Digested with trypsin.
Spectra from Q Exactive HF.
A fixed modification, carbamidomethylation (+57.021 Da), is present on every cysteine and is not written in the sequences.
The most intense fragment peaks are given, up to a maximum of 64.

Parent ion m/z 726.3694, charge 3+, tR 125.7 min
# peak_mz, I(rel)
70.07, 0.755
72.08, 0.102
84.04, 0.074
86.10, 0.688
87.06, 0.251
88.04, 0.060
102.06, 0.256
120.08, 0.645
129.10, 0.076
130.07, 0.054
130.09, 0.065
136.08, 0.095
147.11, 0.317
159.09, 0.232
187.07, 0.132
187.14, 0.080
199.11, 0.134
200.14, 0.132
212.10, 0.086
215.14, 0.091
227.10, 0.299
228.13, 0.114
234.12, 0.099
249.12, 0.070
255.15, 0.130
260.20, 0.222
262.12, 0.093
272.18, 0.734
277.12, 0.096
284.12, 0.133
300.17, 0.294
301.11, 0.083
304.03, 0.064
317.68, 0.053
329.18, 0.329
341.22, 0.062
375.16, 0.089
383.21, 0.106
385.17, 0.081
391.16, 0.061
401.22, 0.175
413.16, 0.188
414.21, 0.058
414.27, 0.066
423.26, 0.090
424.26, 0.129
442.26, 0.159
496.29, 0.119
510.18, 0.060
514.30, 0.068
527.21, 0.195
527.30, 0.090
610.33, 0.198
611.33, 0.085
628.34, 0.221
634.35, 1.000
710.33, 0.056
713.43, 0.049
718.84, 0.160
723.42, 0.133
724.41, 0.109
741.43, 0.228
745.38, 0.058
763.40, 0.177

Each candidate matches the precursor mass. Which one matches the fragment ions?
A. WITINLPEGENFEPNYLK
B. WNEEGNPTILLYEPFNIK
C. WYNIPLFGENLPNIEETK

A, namely WITINLPEGENFEPNYLK.

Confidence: secure, 99%
Ions assigned: 70.07: imm P; 84.04: imm E-H2O; 86.10: imm L/I; 87.06: imm N; 102.06: imm E; 120.08: imm F; 129.10: y1-H2O; 130.09: y1-NH3; 136.08: imm Y; 147.11: y1; 159.09: imm W; 187.07: int. EG; 187.14: int. IT-CO; 199.11: int. PE-CO; 200.14: int. IN-CO; 212.10: int. PN; 215.14: int. IT; 227.10: int. PE; 228.13: int. IN; 234.12: int. NF-CO; 249.12: int. FE-CO; 260.20: y2; 262.12: int. NF; 272.18: a2; 277.12: int. FE; 284.12: int. PEG; 300.17: b2; 301.11: int. GEN; 317.68: y5²⁺; 329.18: int. TIN; 341.22: int. INL; 375.16: int. PNY; 383.21: b3-H2O; 391.16: int. ENF; 401.22: b3; 413.16: int. PEGE; 423.26: y3; 442.26: int. ITIN; 496.29: b4-H2O; 514.30: b4; 527.21: int. PEGEN; 610.33: b5-H2O; 628.34: b5; 634.35: y5; 710.33: y12-NH3²⁺; 713.43: a6; 718.84: y12²⁺; 723.42: b6-H2O; 724.41: b6-NH3; 741.43: b6; 745.38: y6-H2O; 763.40: y6